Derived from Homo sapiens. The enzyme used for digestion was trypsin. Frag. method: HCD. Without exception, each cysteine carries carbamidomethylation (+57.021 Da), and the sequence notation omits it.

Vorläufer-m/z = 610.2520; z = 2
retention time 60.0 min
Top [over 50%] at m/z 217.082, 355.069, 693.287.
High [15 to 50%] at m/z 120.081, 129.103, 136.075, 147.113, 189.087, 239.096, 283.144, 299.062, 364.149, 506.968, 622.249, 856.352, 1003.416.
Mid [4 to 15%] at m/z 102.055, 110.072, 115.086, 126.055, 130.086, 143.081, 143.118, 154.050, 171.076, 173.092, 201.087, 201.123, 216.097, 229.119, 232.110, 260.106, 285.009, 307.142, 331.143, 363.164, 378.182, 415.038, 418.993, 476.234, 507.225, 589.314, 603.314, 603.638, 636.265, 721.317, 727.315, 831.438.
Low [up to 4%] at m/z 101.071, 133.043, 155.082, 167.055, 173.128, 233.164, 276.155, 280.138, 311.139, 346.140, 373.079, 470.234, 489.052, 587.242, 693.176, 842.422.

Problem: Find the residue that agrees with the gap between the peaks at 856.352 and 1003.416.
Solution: The peaks are 147.064 apart, matching phenylalanine (F) with residue mass 147.068.

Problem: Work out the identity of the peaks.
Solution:
y1 +K 147.113
y2 +C 307.142
y3 +A 378.182
y4 +E 507.225
y5 +N[+0.9840] 622.249
y6 +A 693.287
y7 +Y 856.352
y8 +F 1003.416
b2 +SE 217.082
b3 +F 364.149
y1-H2O 129.103
y1-NH3 130.086
b3-H2O 346.140
a2 189.087
int EA-CO 173.092
int EA 201.087
int FY-CO 283.144
int FY 311.139
imm(E) 102.055
imm(F) 120.081
imm(C(cam)) 133.043
imm(Y) 136.075

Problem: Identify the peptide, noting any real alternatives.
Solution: SEFYAN[+0.9840]EACK (prob. 99%)